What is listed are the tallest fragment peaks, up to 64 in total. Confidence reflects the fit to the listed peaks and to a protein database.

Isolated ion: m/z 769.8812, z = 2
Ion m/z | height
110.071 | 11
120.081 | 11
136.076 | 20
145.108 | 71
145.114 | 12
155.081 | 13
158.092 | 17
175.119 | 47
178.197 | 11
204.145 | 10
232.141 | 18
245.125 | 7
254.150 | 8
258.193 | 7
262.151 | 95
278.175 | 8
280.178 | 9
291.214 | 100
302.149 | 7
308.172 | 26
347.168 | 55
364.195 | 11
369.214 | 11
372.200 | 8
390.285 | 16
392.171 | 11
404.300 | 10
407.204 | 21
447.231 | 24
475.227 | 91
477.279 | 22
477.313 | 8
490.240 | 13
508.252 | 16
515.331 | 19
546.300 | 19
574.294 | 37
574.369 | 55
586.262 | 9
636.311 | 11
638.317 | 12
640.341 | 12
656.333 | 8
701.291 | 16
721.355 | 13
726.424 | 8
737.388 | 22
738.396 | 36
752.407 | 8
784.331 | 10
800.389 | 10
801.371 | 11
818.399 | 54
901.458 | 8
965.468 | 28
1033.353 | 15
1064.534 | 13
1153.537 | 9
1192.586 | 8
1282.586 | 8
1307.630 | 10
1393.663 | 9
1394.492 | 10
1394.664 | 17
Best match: [iTRAQ4plex]-SDQVFPGVTSDSR
Confidence: confident, 99%
Competing matches: none close
Taxon: Mus musculus | Observed mass: 1537.748 Da
Peaks accounted for:
ion	m/z
imm F	120.081
whole tag	145.108
internal PG	155.081
y1-17	158.092
y1	175.119
a1	204.145
b1	232.141
y2-17	245.125
internal PGV	254.150
y2	262.151
internal FPG	302.149
b2	347.168
a3	447.231
b3	475.227
a4	546.300
b4	574.294
y8-18	800.389
y8-17	801.371
y8	818.399
y9	965.468
y10	1064.534
y11	1192.586
y12	1307.630

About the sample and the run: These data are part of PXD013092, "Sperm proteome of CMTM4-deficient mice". The sample comes from Mus musculus. Sample details: material: sperm; itraq mix: Cmtm4 knockout and wild type. Cleaved with trypsin. What were the spectra measured on? Q Exactive.